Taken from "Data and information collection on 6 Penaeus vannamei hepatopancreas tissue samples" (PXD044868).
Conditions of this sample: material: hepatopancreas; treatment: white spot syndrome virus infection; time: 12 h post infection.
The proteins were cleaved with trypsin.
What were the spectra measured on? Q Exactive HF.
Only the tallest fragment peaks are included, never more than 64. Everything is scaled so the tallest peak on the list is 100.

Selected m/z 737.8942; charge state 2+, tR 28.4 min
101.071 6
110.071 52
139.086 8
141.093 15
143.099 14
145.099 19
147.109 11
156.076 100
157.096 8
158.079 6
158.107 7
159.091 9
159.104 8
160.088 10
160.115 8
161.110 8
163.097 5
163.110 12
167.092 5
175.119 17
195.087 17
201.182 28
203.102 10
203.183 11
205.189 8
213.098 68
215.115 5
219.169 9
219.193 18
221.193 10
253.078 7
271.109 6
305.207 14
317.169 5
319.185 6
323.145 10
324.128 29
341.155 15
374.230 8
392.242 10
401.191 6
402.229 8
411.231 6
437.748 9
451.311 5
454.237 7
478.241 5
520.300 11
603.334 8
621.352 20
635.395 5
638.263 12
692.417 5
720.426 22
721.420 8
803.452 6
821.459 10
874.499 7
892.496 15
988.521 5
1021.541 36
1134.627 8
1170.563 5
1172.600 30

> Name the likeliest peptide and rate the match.
1. (itraq8)-SGATVTAEIQGH (confidence 99%)

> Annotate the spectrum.
y1 (156.076); y2 (213.098); imm. H (110.071); b8 (1021.541); y3-17 (324.128); b5 (720.426); b4 (621.352); y2-18 (195.087); b7 (892.496); y3 (341.155); b3 (520.300); b6 (821.459); b1 (392.242); y3-18 (323.145); b9 (1134.627); b4-18 (603.334); y4 (454.237); b7-18 (874.499); b6-18 (803.452); imm. Q (101.071); y9(2+) (478.241); a5 (692.417)